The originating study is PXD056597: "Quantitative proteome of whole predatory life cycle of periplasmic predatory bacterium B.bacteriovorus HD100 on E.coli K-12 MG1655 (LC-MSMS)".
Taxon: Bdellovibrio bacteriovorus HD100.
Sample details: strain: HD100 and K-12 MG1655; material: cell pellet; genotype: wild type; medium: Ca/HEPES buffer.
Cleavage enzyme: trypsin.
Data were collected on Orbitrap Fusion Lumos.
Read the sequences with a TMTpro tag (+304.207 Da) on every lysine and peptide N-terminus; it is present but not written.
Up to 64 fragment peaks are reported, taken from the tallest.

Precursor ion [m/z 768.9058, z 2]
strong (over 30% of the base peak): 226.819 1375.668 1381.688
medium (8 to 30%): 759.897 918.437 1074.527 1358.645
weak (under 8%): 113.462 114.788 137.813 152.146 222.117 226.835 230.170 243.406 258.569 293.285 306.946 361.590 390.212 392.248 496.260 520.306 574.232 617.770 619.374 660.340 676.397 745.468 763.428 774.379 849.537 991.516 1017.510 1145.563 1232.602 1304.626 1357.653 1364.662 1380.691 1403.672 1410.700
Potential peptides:
#1 SAGVGSGGGGVGSAGR	99%
Modified residues: only the fixed ones
Elemental formula: C55[13C]7H106N20[15N]2O23
Theoretical neutral mass: 1535.7977 Da
Precursor mass error: -0.4 ppm
Intensity explained: 22%
Bond coverage: 9 of 15
Source protein: Hypothetical abductin-like protein (Bd0416, Q6MQP4)
Protein positions: 228-243
Residues the ladder does not order: V11-G12, S13-R16
Peak annotations: {"390.212": "y4+", "392.248": "b1+", "520.306": "b3+", "619.374": "b4+", "660.340": "y8+", "676.397": "b5+", "759.897": "parent-H2O++", "763.428": "b6+", "774.379": "y10+", "918.437": "y12+", "991.516": "b10+", "1017.510": "y13+", "1074.527": "y14+", "1145.563": "y15+"}